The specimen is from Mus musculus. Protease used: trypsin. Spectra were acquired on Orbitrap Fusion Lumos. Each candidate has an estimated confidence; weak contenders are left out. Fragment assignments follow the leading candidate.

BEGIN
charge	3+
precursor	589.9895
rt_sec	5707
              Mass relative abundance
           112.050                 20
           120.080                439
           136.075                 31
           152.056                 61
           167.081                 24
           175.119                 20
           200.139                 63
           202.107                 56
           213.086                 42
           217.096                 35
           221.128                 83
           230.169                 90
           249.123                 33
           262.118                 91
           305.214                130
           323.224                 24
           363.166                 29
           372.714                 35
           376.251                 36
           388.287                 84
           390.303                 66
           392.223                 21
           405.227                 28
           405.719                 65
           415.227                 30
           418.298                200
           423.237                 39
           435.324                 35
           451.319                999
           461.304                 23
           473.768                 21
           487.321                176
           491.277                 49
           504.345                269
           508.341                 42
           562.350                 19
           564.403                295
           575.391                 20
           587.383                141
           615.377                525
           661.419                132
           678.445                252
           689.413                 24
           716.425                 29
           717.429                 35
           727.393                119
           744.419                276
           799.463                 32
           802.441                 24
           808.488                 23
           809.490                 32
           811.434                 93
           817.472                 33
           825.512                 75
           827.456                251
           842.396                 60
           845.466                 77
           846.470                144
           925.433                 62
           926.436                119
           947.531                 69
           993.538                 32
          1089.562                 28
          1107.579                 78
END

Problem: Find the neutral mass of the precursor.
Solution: 1766.947 Da, the result of (m/z minus 1.00728) times 3.

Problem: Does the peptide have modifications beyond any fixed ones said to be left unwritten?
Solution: Yes, list a TMTpro tag on the N-terminus, phosphorylation on S2 and a TMTpro tag on K9.

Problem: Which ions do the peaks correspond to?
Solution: 451.319 -> y1 | 564.403 -> y2 | 678.445 -> y3 | 825.512 -> y4 | 418.298 -> b1 | 842.396 -> b4 | 661.419 -> y3-NH3 | 808.488 -> y4-NH3 | 487.321 -> b2-H3PO4 | 615.377 -> b3-H3PO4 | 744.419 -> b4-H3PO4 | 845.466 -> b5-H3PO4 | 925.433 -> b5-H2O | 390.303 -> a1 | 221.128 -> int(TF-CO) | 249.123 -> int(TF) | 262.118 -> int(FN) | 363.166 -> int(TFN) | 120.080 -> immonium F | 305.214 -> cleaved tag

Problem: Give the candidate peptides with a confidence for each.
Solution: [+304.2071]-LS[+79.9663]QETFNIK[+304.2071] 99%

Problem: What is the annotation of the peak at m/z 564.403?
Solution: mz=564.403; ion=y2; description=the last 2 residues (IK), charge 1+